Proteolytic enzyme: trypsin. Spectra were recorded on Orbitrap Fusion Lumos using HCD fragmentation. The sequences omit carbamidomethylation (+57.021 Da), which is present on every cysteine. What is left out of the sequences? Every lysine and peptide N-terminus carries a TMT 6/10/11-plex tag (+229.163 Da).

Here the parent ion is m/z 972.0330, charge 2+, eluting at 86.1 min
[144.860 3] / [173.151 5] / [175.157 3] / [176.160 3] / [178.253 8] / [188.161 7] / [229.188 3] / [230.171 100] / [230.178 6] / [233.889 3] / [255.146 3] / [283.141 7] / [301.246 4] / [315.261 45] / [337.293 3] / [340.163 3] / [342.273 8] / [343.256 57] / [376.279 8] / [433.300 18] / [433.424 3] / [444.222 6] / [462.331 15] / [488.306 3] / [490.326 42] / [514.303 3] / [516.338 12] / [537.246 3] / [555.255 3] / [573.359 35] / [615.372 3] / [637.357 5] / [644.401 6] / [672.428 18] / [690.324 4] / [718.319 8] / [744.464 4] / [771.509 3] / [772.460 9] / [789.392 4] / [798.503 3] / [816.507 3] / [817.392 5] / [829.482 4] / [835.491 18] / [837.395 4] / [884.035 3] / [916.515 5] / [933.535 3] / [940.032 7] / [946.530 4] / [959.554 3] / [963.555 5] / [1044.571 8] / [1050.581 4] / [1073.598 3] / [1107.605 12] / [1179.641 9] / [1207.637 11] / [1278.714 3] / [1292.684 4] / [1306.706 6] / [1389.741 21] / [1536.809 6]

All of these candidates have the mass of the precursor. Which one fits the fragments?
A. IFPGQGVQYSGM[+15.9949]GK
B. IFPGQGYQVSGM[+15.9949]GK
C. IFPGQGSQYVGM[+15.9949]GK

IFPGQGSQYVGM[+15.9949]GK (C).

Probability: 99%
Marked peaks: 230.171 is whole tag; 283.141 is int. PGQ; 315.261 is a1; 340.163 is int. PGQG; 343.256 is b1; 376.279 is y1; 433.300 is y2; 462.331 is a2; 490.326 is b2; 516.338 is y3-CH4SO; 555.255 is int. PGQGSQ; 573.359 is y4-CH4SO; 637.357 is y4; 644.401 is b4; 672.428 is y5-CH4SO; 744.464 is a5; 772.460 is b5; 829.482 is b6; 835.491 is y6-CH4SO; 916.515 is b7; 940.032 is precursor-CH4SO²⁺; 963.555 is y7-CH4SO; 1044.571 is b8; 1050.581 is y8-CH4SO; 1107.605 is y9-CH4SO; 1179.641 is a9; 1207.637 is b9; 1278.714 is a10; 1292.684 is y11-CH4SO; 1306.706 is b10; 1389.741 is y12-CH4SO; 1536.809 is y13-CH4SO